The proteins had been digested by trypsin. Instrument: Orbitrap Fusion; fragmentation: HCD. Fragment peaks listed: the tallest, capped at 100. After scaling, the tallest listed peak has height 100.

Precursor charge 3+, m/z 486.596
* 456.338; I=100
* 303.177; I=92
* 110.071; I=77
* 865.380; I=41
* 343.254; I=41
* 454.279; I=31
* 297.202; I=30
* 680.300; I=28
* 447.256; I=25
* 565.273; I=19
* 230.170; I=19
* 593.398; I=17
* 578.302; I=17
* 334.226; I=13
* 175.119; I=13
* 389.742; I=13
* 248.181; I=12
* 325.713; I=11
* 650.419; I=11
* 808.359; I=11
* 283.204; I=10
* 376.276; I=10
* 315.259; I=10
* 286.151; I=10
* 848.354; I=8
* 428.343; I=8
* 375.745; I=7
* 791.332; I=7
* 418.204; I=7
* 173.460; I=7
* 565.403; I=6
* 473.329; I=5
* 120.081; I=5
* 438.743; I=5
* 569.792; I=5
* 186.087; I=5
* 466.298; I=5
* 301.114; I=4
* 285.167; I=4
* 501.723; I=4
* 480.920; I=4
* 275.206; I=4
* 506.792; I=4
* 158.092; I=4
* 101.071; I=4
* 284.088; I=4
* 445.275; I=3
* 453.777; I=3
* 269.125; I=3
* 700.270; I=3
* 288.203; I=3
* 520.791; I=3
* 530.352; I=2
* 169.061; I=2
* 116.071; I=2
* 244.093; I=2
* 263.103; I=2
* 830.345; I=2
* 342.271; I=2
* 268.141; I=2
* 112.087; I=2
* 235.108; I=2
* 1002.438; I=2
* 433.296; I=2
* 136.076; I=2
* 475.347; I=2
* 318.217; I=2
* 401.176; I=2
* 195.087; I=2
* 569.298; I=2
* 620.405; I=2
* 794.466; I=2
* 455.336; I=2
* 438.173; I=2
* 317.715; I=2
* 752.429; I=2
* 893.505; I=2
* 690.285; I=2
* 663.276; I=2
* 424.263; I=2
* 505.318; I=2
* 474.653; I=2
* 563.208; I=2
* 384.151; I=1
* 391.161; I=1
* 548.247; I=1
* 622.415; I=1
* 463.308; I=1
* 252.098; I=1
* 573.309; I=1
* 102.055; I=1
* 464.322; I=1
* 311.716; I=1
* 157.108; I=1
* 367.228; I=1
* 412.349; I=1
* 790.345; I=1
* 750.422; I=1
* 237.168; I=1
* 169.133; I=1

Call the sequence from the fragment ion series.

Precursor m/z 486.596, charge 3+, neutral mass 1456.766 Da.

We read the y series from the C-terminus, starting from water plus a proton (19.018):
y1 175.119: +156.101 = R
y2 303.177: +128.058 = Q
y3 418.204: +115.027 = D
y4 565.273: +147.069 = F
y5 680.300: +115.027 = D
y6 808.359: +128.059 = Q
y7 865.380: +57.021 = G
y8 1002.438: +137.058 = H
Delta mass, final y ion to intact peptide (MH+): 455.34 = tentatively L/I + L/I, after taking off the terminal +229.16

b ions, from the N-terminus, starting at a proton (1.007):
b1 343.254: +342.247 = L/I with the terminal +229.16
b2 456.338: +113.084 = L/I
b3 593.398: +137.060 = H
b4 650.419: +57.021 = G
b6 893.505: +243.086 = possibly D + Q, or E + N, or G + W (order not shown)

The matching sequence is (tmt)-IIHGQDFDQR, which has a calculated mass of 1456.763 Da. The mass differences alone cannot distinguish L from I.

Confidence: 99%
Peak identities:
101.071: immonium Q
110.071: immonium H
112.087: immonium R-NH3
120.081: immonium F
157.108: y(1)-H2O+
158.092: y(1)-NH3+
175.119: y(1)+
186.087: internal-GQ
195.087: internal-HG
230.170: tag ion
235.108: internal-DF-CO
244.093: internal-QD
263.103: internal-DF
285.167: y(2)-H2O+
286.151: y(2)-NH3+
297.202: b(3)++
301.114: internal-GQD
303.177: y(2)+
315.259: a(1)+
325.713: b(4)++
343.254: b(1)+
389.742: b(5)++
391.161: internal-QDF
401.176: y(3)-NH3+
418.204: y(3)+
428.343: a(2)+
438.173: internal-HGQD
438.743: b(6)-NH3++
447.256: b(6)++
456.338: b(2)+
480.920: precursor-NH3+++
501.723: y(8)++
520.791: b(7)++
548.247: y(4)-NH3+
565.273: y(4)+
565.403: a(3)+
569.298: b(8)-H2O++
569.792: b(8)-NH3++
578.302: b(8)++
593.398: b(3)+
650.419: b(4)+
663.276: y(5)-NH3+
680.300: y(5)+
790.345: y(6)-H2O+
791.332: y(6)-NH3+
808.359: y(6)+
848.354: y(7)-NH3+
865.380: y(7)+
893.505: b(6)+
1002.438: y(8)+